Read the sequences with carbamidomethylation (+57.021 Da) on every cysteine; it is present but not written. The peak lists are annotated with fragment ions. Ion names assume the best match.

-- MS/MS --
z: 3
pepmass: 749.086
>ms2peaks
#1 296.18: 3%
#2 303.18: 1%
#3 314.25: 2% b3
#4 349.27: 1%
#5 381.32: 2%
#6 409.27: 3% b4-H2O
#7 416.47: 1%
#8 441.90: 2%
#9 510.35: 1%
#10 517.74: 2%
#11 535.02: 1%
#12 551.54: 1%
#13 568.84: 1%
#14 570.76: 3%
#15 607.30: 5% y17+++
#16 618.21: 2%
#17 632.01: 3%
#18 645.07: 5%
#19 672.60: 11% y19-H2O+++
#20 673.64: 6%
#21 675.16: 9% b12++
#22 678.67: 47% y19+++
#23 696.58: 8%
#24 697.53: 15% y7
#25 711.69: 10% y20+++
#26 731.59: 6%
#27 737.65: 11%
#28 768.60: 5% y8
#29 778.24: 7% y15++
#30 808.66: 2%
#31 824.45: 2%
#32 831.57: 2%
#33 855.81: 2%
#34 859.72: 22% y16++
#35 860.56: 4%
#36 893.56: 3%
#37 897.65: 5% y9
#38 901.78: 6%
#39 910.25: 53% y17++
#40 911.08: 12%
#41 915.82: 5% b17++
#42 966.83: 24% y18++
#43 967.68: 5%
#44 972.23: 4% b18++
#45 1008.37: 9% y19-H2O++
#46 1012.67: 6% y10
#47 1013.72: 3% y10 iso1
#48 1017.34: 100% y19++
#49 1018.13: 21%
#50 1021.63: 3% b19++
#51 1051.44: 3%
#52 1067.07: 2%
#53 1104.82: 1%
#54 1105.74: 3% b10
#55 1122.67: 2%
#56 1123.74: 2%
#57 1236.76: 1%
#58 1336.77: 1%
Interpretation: LVTITYNGKDKDEAPIALVGK (confidence 99%)
Monoisotopic mass: 2244.2365 Da | Backbone bonds with an ion: 14 of 20 | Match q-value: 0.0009 | From protein: Probable cytosol aminopeptidase (ampA, A0A0H3K700) | Protein positions: 239-259 | Organism: Staphylococcus aureus | Measured neutral mass: 2244.236 Da

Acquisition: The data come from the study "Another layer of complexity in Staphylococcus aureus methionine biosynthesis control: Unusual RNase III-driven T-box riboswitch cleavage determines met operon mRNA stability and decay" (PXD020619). Sample: Staphylococcus aureus subsp. aureus str. Newman. Sample conditions: strain: Newman; material: cells; medium: chemically defined medium without methionine; treatment: methionine addition after methionine deprivation; dose: 10 mM methionine. Proteins were digested with trypsin. The fragment scans are low resolution (about ±0.5 m/z).